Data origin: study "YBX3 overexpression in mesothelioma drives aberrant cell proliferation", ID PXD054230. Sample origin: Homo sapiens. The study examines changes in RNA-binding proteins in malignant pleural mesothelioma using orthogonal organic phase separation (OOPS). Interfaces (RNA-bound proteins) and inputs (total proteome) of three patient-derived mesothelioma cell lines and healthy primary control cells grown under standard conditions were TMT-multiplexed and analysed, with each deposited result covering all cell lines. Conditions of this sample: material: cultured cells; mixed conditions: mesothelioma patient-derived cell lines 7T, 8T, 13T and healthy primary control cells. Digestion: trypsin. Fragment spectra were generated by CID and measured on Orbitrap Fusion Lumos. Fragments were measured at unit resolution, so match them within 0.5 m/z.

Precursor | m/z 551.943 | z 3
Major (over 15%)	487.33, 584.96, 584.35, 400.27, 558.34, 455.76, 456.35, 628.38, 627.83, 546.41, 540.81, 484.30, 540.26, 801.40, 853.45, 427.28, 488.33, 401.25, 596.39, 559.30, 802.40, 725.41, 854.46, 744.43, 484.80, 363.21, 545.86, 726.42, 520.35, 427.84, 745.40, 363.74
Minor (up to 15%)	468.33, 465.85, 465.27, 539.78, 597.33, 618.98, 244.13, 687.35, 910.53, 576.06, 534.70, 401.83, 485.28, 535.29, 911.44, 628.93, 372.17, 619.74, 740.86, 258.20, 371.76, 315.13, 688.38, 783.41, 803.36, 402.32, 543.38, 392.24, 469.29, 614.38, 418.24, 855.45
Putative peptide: (tmtpro)-YQEQGGEASPQR (0.99)
Mods: a TMTpro tag on the N-terminus | Molecular formula: C63[13C]7H109N19[15N]2O25 | Monoisotopic mass: 1652.8079 Da | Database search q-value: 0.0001 | Protein match: Drebrin-like protein (DBNL, Q9UJU6) | Protein positions: 224-235 | Taxon: Homo sapiens | Measured neutral mass: 1652.807 Da
Annotated peaks:
y3	400.27
y4	487.33
y4^2	244.13
y5	558.34
y6	687.35
y7	744.43
y8	801.40
y9^2	465.27
b1	468.33
b2	596.39
b3	725.41
b4	853.45
b5	910.53
b6^2	484.30
b8^2	584.35
b9^2	627.83
y8-H2O	783.41
y8-H2O^2	392.24
b7-H2O^2	539.78
b9-H2O^2	618.98
y4+i	488.33
y5+i	559.30
b2+i	597.33
y6+i	688.38
y7+i	745.40
y8+i	802.40
b4+i	854.46